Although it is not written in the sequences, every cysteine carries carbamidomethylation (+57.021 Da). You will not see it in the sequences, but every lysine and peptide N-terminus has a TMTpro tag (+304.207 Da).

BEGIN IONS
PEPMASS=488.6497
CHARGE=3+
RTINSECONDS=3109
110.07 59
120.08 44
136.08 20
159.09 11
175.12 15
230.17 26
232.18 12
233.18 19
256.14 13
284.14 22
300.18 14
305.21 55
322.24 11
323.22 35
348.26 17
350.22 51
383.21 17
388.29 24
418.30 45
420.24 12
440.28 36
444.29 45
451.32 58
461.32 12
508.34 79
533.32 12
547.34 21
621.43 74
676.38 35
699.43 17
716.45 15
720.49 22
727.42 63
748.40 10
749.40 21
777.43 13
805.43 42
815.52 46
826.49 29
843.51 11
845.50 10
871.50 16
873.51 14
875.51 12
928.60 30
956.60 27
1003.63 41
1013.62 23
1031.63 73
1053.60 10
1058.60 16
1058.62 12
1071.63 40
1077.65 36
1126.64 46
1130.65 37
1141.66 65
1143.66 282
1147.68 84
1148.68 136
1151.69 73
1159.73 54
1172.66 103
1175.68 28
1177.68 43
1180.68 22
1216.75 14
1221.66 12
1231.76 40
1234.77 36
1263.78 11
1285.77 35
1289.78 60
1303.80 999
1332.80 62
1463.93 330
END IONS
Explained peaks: 451.32 (y1 +K); 508.34 (y2 +G); 621.43 (y3 +L); 720.49 (y4 +V); 1003.63 (y6 +PW); 461.32 (b1 +R); 956.60 (b5); 1013.62 (b6 +G); 727.42 (b3-NH3); 826.49 (b4-NH3); 716.45 (a3); 928.60 (a5); 1463.93 (precursor); 159.09 (immonium W); 305.21 (tag ion)
Peptide matches:
  RPWVLGK | fairly high, 90%
Calculated monoisotopic mass: 1462.9269 Da
Intensity explained: 21%
Bond coverage: 5 of 6
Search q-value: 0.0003

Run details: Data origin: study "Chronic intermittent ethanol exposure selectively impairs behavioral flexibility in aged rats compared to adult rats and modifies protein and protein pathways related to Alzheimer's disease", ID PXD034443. Sample source (organism): Rattus norvegicus. The peptides result from digestion with trypsin. MS/MS acquired on Q Exactive HF.